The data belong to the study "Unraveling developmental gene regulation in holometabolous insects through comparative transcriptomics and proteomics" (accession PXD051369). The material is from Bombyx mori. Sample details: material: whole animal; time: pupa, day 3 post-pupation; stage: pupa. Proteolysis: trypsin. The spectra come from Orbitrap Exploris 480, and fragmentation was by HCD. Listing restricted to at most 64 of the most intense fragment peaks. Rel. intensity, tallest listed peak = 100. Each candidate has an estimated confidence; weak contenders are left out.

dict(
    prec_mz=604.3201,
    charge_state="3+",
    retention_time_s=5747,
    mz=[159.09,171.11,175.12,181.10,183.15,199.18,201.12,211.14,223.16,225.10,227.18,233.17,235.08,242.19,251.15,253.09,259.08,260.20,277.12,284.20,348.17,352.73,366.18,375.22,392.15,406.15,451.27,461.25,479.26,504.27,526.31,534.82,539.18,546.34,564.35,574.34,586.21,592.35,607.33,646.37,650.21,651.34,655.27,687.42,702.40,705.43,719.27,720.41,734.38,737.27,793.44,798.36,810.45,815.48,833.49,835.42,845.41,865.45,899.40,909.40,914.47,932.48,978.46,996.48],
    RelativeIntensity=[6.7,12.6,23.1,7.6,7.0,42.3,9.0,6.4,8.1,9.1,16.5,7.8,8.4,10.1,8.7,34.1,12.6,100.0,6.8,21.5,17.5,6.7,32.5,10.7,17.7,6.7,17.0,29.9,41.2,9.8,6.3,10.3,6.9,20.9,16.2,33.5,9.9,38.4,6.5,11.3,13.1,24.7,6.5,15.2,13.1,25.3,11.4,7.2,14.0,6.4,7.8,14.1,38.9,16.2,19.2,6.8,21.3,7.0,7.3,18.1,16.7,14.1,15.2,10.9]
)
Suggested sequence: no confident match